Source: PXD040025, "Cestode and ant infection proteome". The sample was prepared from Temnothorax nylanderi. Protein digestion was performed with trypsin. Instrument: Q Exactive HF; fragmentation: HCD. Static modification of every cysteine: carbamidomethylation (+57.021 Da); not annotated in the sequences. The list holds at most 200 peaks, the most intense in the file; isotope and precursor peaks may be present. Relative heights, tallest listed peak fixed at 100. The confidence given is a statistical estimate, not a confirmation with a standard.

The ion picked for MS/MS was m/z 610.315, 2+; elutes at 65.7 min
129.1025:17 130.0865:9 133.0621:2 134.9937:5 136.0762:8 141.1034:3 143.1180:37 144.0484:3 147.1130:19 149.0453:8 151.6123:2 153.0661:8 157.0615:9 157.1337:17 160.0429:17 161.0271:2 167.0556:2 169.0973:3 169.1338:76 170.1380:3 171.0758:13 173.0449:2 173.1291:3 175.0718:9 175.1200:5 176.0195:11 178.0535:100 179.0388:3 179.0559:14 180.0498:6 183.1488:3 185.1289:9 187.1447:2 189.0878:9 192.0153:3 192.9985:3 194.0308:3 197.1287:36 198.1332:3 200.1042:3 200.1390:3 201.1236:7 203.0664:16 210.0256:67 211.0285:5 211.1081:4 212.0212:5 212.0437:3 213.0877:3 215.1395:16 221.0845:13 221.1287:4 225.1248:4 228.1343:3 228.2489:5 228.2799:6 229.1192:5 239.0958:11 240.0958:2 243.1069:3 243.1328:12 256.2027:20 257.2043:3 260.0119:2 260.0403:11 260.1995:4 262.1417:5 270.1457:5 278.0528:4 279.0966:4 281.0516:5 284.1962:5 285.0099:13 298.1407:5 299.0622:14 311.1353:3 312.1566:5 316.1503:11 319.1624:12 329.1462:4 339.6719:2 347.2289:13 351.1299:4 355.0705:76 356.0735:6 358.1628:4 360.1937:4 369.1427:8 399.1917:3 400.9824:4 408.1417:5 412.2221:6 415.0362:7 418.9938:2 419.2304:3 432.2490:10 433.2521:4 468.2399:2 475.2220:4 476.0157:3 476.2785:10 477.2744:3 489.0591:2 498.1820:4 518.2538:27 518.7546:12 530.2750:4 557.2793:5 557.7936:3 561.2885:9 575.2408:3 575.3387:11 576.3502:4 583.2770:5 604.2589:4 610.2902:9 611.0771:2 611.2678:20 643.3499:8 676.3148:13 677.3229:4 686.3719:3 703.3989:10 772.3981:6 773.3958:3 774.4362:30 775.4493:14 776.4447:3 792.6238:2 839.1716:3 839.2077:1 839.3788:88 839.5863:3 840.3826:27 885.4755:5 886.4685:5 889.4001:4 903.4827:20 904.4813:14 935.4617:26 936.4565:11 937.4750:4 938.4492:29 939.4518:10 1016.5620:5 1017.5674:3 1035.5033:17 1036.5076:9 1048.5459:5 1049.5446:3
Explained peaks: 147.11 is y1 +K, 262.14 is y2 +D, 319.16 is y3 +G, 432.25 is y4 +L, 561.29 is y5 +E, 676.31 is y6 +D, 839.38 is y7 +Y, 938.45 is y8 +V, 1035.50 is y9 +P, 518.25 is y9²⁺, 185.13 is b2 +LA, 129.10 is y1-H2O, 130.09 is y1-NH3, 157.13 is a2, 358.16 is internal-DEL, 360.19 is internal-PVY, 408.14 is internal-YDE, 475.22 is internal-PVYD, 604.26 is internal-PVYDE, 136.08 is immonium Y, 433.25 is y4 isotope, 518.75 is y9²⁺ isotope, 677.32 is y6 isotope, 840.38 is y7 isotope, 939.45 is y8 isotope, 1036.51 is y9 isotope
ID: LAPVYDELGDK
Est. probability: 0.99
Modifications: none | Elemental formula: C55H86N12O19 | Explained intensity: 25% | Observed mass: 1218.615 Da